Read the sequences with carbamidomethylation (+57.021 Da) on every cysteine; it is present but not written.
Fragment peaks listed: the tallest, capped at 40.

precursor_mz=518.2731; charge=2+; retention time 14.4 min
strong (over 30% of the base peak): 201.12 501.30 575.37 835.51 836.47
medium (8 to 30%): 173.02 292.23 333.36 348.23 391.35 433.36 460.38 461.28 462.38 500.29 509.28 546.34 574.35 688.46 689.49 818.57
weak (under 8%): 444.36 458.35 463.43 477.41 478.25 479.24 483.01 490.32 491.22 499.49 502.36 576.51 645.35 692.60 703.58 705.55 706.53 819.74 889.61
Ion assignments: y7 at 835.51, y5 at 575.37, b2 at 201.12, y7 iso1 at 836.47, y6 at 688.46, b3 at 348.23, b4 at 461.28, precursor-H2O++ at 509.28, a2 at 173.02, y6 iso1 at 689.49, b5 at 574.35, y3 at 333.36, b7 or y7-NH3 at 818.57, y5 iso1 at 576.51, b8 at 889.61, y8++ at 483.01, b6 at 703.58
Assignment: AEFILEDAK
Match probability: 99%
Molecular formula: C47H74N10O16
Calculated mass: 1034.5284 Da
Error: +3.1 ppm
Matched intensity: 63%
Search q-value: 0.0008
Order not shown by the fragments: D7-A8

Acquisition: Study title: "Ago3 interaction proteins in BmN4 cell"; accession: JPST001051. Organism(s): Bombyx mori. Recorded for this sample: strain: BmN4; material: cell lysate; extract: anti-Ago3 immunoprecipitate. The enzyme used for digestion was trypsin. Fragmentation by CID; spectra measured on LTQ Orbitrap Velos. Fragments were measured at unit resolution, so match them within 0.5 m/z.